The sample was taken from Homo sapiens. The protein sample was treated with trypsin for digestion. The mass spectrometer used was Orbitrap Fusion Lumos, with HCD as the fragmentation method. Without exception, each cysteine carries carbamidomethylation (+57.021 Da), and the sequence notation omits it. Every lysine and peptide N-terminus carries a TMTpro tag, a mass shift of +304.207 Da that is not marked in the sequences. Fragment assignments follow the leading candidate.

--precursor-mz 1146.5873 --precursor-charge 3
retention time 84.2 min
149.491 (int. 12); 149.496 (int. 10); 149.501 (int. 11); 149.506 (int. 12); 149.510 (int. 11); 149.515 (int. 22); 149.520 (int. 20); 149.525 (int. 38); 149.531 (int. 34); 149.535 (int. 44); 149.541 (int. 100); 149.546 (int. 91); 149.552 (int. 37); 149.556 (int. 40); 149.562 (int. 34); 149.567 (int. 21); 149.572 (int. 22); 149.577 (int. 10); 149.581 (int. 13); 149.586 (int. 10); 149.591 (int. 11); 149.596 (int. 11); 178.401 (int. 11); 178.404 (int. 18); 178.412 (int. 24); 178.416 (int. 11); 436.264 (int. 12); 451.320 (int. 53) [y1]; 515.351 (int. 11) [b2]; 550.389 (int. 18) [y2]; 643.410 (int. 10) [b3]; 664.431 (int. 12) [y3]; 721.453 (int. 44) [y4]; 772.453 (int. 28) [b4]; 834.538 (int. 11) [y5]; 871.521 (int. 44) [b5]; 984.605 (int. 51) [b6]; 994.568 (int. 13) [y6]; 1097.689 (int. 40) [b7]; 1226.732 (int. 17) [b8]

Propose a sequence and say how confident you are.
{"PIQEVLIEM[+15.9949]TDGGVDYSFECIGNVK": "99%"}

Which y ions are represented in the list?
y1, y2, y3, y4, y5 and y6.